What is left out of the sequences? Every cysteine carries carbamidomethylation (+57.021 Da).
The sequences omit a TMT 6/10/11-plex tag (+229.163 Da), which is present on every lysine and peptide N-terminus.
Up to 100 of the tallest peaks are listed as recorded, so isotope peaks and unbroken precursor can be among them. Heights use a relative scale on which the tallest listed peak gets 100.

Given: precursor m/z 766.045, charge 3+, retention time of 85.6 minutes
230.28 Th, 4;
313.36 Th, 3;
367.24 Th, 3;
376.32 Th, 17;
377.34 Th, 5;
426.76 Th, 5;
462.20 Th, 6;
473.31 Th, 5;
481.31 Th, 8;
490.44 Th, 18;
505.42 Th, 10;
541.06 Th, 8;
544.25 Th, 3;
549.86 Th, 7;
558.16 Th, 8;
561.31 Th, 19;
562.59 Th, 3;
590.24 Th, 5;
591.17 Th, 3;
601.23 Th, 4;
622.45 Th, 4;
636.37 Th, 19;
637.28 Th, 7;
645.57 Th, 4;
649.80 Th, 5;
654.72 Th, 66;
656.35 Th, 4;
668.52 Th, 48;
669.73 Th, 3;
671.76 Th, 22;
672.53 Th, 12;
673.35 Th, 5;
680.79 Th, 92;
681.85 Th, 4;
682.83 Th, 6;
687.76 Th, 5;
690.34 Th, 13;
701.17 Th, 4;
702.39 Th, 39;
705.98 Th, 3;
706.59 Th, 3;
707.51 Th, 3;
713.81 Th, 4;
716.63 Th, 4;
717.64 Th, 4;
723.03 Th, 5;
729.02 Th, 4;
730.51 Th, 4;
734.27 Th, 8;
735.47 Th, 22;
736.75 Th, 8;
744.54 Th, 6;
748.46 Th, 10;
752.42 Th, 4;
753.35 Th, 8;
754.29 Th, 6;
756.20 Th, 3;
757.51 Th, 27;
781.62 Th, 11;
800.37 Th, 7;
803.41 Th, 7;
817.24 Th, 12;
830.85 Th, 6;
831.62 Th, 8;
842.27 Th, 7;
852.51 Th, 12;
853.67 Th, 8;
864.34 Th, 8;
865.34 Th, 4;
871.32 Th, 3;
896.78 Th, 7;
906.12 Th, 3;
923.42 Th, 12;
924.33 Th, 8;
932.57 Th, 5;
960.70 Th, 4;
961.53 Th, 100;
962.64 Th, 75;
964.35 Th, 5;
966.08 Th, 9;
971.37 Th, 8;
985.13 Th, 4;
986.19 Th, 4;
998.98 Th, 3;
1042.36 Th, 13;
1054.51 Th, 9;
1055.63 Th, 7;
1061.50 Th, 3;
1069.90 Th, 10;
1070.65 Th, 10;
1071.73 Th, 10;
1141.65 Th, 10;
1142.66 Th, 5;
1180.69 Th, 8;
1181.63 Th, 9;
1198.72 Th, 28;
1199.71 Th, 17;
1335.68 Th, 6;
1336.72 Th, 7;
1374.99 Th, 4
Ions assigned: 376.32 y1, 505.42 y2, 636.37 y3, 735.47 y4, 961.53 y6, 481.31 y6++, 549.86 y7++, 723.03 y11++, 590.24 b3, 753.35 b4, 852.51 b5, 923.42 b6, 1054.51 b7, 1141.65 b8, 1198.72 b9, 1335.68 b10, 668.52 b10++, 781.62 b12++, 377.34 y1 13C, 637.28 y3 13C, 853.67 b5 13C, 924.33 b6 13C, 962.64 y6 13C, 1055.63 b7 13C, 1142.66 b8 13C, 1199.71 b9 13C
Best candidate: ACEYVAMSGHPEVMEK
Certainty: near certain, 99%
PTMs: only the fixed ones; Monoisotopic mass: 2295.1103 Da; Share of listed intensity explained: 41%; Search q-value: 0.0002; Observed mass: 2295.113 Da; Order taken from the database: A1-E3, P11-E12

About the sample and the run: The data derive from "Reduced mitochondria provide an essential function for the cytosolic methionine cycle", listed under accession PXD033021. Source species: Paratrimastix pyriformis. The sample: material: cells; tmt channels: differential centrifugation subcellular fractions (LOPIT). Enzymatic digestion was performed using trypsin. Acquisition: CID on Orbitrap Fusion. Fragment m/z values are accurate only to about 0.5.